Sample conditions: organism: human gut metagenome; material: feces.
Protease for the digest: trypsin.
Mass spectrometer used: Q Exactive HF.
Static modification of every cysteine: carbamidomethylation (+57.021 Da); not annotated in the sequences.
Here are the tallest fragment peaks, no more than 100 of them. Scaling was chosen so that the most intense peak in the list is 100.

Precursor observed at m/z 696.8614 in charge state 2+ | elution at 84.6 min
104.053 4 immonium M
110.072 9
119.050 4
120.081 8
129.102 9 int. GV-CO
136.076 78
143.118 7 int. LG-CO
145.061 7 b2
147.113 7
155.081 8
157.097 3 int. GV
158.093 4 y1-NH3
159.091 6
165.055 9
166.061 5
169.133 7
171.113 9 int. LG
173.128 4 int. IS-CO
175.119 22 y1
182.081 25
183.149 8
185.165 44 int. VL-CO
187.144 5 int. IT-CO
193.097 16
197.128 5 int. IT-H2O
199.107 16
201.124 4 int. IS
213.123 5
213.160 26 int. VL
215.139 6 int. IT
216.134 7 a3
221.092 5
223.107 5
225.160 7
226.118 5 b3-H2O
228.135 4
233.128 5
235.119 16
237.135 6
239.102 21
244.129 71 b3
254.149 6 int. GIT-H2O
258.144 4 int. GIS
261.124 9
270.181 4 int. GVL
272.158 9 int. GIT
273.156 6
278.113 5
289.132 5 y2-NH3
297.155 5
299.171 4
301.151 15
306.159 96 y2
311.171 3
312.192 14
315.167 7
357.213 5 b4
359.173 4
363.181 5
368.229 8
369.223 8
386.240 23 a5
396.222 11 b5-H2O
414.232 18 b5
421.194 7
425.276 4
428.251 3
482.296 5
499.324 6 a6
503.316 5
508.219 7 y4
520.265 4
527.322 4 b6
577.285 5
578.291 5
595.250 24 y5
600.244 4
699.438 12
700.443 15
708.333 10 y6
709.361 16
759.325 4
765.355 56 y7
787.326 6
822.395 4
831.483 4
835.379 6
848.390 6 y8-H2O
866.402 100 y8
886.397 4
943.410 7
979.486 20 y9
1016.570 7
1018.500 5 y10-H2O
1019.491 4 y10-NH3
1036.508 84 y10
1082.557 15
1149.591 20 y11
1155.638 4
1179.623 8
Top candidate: SGVLGITGISSDMR [99%]
Modified residues: none | Formula: C57H101N17O21S | Precursor mass error: +0.3 ppm | Cleavages seen: 11 of 13 | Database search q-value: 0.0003 | Neutral mass: 1391.708 Da | Residues the ladder does not order: S1-G2, S11-D12